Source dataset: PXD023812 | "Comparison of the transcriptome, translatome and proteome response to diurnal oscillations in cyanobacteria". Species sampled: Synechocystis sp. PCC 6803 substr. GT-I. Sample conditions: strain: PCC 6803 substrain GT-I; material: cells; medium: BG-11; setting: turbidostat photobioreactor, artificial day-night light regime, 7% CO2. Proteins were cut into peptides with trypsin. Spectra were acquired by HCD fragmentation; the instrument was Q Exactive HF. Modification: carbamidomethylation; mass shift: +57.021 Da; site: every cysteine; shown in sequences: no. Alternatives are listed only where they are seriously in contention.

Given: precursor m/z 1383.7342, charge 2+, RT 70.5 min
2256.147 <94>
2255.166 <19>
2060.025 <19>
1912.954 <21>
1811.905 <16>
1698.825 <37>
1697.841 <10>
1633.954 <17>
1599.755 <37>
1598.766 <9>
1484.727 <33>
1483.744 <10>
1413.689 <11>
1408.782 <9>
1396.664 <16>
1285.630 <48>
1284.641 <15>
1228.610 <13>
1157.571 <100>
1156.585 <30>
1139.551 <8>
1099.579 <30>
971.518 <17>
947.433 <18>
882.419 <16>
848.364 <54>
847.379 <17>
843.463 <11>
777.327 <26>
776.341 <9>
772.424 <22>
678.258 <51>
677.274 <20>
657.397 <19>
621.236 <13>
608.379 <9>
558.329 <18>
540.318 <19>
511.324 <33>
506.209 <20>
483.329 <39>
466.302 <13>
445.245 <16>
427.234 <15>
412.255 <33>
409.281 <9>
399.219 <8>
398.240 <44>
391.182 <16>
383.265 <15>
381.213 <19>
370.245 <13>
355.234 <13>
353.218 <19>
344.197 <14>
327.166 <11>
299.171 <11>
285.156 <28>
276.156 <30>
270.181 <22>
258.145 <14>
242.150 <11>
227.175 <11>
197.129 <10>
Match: ILQGVPVFTIVDAQGAPLVAVGN[Deamidated]DN[Deamidated]EK
ID confidence: 0.99
Next best: none
Intensity explained: 74%
Observed mass: 2765.454 Da
Matched peaks:
197.129: int. VP
227.175: b2
242.150: int. LQ
258.145: y2-H2O
270.181: int. VAV
276.156: y2
285.156: int. QGV
299.171: int. LQG
344.197: int. PVF
353.218: int. GVPV
355.234: b3
383.265: int. LVAV
391.182: y3
398.240: int. LQGV
412.255: b4
445.245: int. PVFT
483.329: a5
506.209: y4
511.324: b5
558.329: int. PVFTI
608.379: b6
621.236: y5
657.397: int. PVFTIV
678.258: y6
777.327: y7
848.364: y8
947.433: y9
1139.551: y11-H2O
1157.571: y11
1228.610: y12
1285.630: y13
1396.664: y14-NH3
1413.689: y14
1484.727: y15
1599.755: y16
1698.825: y17
1811.905: y18
1912.954: y19
2060.025: y20
2256.147: y22